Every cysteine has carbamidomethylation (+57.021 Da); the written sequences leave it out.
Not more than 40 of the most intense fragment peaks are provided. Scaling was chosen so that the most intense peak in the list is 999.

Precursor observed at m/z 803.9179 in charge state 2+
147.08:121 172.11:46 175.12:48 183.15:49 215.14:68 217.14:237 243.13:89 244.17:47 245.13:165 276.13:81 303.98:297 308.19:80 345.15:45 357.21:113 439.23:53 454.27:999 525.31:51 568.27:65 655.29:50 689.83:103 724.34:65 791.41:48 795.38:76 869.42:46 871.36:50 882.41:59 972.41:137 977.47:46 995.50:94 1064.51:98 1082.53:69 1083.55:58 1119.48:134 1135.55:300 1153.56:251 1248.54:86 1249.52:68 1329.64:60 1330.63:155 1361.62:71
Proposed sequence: NPLFDHASLSAPPLQ (99%)
Theoretical neutral mass: 1605.8151 Da | Cleavages seen: 8 of 14 | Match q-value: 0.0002 | Protein: Neural proliferation, differentiation and control 1 (NPDC1, A0AAA9TY96)
Fragment annotation: 147.08 [y1] | 243.13 [y2-NH3] | 308.19 [int. PPL] | 357.21 [y3] | 454.27 [y4] | 525.31 [y5] | 568.27 [b11-H2O++] | 724.34 [b6] | 795.38 [b7] | 882.41 [b8] | 977.47 [b9-H2O] | 995.50 [b9] | 1064.51 [b10-H2O] | 1082.53 [b10] | 1153.56 [b11] | 1329.64 [b13-H2O] | 1330.63 [b13-NH3]
Another precursor seems to contribute: MLLEFTDTSYEEK (2+, m/z 803.37): 245.13 [b2] | 655.29 [y5] | 871.36 [y7] | 972.41 [y8] | 1119.48 [y9]

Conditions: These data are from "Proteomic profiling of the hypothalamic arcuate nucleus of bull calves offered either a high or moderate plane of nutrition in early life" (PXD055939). Taxon: Bos taurus. The study asks how a high versus moderate plane of nutrition from 2 to 12 weeks of age affects the proteome of the hypothalamic arcuate nucleus in dairy bull calves, in the context of earlier reproductive development. Arcuate nucleus tissue was collected at 12 weeks of age from calves in both diet groups and analysed by label-free proteomics, alongside miRNA and mRNA sequencing. Experimental condition: material: hypothalamic arcuate nucleus. Proteins were cut into peptides with trypsin. Instrument: Q Exactive HF, HCD.